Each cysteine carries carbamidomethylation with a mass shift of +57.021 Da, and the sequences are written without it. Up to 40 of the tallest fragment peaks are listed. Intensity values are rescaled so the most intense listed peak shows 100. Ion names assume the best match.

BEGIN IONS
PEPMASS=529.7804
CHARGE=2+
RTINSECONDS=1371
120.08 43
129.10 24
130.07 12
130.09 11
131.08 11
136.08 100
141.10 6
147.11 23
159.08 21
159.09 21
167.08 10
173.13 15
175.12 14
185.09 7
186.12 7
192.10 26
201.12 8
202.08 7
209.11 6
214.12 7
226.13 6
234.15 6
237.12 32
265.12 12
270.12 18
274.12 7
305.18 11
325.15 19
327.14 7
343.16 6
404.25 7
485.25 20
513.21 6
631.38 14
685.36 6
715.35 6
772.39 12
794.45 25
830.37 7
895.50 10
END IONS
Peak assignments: 147.11 is y1 +K, 234.15 is y2 +S, 305.18 is y3 +A, 404.25 is y4 +V, 631.38 is y7 +GGL, 794.45 is y8 +Y, 895.50 is y9 +T, 265.12 is b2 +YT, 129.10 is y1-H2O, 130.09 is y1-NH3, 237.12 is a2, 131.08 is internal-AS-CO, 159.08 is internal-AS, 136.08 is immonium Y
Peptide matches:
* YTYGGLVASK (almost certain)
Modified residues: none
Formula: C49H75N11O15
Calculated mass: 1057.5444 Da
Error: +1.7 ppm
Observed mass: 1057.546 Da
Residues whose order the peaks leave open: G4-L6

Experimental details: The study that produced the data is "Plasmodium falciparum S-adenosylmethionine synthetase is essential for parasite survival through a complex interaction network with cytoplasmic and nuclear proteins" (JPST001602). Sample conditions: organism: Plasmodium falciparum; strain: NF54; extract: streptavidin pull-down of biotinylated proteins; method: nanoLC-MS/MS Orbitrap Exploris 480 DDA positive mode. The protease here was trypsin. The data were collected using HCD fragmentation.